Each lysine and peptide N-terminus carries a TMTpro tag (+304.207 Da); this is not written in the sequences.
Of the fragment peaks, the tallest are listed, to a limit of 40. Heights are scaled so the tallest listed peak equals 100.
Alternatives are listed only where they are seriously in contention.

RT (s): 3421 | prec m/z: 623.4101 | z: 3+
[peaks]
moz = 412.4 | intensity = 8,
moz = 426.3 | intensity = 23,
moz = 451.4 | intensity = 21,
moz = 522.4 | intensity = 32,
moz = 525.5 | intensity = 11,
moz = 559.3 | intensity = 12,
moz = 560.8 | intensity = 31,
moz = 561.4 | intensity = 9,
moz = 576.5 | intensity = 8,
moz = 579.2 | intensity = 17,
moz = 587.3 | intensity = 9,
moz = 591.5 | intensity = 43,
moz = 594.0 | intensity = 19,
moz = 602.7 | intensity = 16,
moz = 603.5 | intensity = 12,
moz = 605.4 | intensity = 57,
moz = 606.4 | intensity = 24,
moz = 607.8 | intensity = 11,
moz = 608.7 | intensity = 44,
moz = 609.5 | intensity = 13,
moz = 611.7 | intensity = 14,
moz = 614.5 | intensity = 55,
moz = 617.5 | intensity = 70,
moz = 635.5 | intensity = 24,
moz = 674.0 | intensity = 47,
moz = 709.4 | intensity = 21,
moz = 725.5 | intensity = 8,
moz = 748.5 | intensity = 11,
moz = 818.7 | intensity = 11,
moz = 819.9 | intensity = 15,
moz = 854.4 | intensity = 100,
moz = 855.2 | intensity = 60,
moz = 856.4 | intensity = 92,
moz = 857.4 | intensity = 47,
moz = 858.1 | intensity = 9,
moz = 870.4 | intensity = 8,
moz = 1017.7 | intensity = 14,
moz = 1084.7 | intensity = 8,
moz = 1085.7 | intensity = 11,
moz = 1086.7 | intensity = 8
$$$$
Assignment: NKPTAIIAK
How sure: near certain
Competing matches: -
Modifications: only the fixed ones | Cleavages seen: 7 of 8 | Protein's organism: Drosophila melanogaster | Measured neutral mass: 1867.208 Da | Stretches of unproven order: P3-T4
Assigned peaks: {"b2(2+)": 426.3, "y1": 451.4, "y2": 522.4, "b4(2+)": 525.5, "b5(2+)": 560.8, "y3": 635.5, "b7(2+)": 674.0, "b8(2+)": 709.4, "y8(2+)": 725.5, "y4": 748.5, "y7": 1017.7}

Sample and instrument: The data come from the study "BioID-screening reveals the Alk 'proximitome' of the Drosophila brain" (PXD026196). Sample: Drosophila melanogaster. Conditions of this sample: material: larval brain; extract: streptavidin pull-down of biotinylated proteins. Peptides were generated by digestion with trypsin. Spectra were acquired by CID fragmentation; the instrument was Orbitrap Fusion Lumos. Fragment tolerance: 0.5 m/z.